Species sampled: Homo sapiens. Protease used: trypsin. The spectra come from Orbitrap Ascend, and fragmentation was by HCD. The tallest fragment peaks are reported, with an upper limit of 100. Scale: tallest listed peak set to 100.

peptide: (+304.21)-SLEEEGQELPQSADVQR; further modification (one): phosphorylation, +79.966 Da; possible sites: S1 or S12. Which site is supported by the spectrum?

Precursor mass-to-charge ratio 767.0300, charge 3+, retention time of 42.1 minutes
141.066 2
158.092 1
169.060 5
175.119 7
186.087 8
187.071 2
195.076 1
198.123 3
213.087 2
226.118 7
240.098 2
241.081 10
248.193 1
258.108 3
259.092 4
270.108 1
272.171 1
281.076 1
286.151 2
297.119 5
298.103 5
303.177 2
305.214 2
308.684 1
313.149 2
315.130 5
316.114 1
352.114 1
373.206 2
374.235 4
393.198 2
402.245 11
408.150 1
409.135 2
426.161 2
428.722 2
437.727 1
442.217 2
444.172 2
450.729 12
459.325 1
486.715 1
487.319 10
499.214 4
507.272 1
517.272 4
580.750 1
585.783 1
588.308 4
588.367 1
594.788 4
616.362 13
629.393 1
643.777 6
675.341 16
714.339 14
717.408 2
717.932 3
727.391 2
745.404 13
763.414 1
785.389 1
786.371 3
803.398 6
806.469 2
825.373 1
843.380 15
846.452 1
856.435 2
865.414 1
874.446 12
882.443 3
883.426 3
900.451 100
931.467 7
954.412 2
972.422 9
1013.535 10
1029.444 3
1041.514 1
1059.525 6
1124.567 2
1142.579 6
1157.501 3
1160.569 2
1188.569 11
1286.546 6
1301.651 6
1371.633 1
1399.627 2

The fragment evidence, y6 at 675.341, b4 at 843.380 and y8 at 900.451, agrees with S1 but not with S12. The site of modification is S1; the peptide is (+304.21)-S(+79.97)LEEEGQELPQSADVQR.

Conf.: 99%
Fragment annotation: y1-17 at 158.092; internal EG-18 at 169.060; y1 at 175.119; internal GQ at 186.087; internal EG at 187.071; internal PQ-28 at 198.123; internal PQ at 226.118; internal QE-18 at 240.098; internal EE-18 at 241.081; internal QE at 258.108; internal EE at 259.092; y2-17 at 286.151; internal EGQ-18 at 297.119; internal EEG-18 at 298.103; y2 at 303.177; cleaved tag at 305.214; internal PQS at 313.149; internal EGQ at 315.130; internal EEG at 316.114; y7-18^2 at 393.198; y3 at 402.245; y8-17^2 at 442.217; internal EEGQ at 444.172; y8^2 at 450.729; b2-98 at 487.319; internal PQSAD at 499.214; y9^2 at 507.272; y4 at 517.272; y5 at 588.308; b3-98 at 616.362; y6 at 675.341; b3 at 714.339; b4-98 at 745.404; y7-18 at 785.389; y7-17 at 786.371; y7 at 803.398; b4-18 at 825.373; b4 at 843.380; b5-98 at 874.446; y8-18 at 882.443; y8-17 at 883.426; y8 at 900.451; b6-98 at 931.467; b5-18 at 954.412; b5 at 972.422; y9 at 1013.535; b6 at 1029.444; b7-98 at 1059.525; y10-18 at 1124.567; y10 at 1142.579; b7 at 1157.501; b8-98 at 1188.569; b8 at 1286.546; b9-98 at 1301.651; a9 at 1371.633; b9 at 1399.627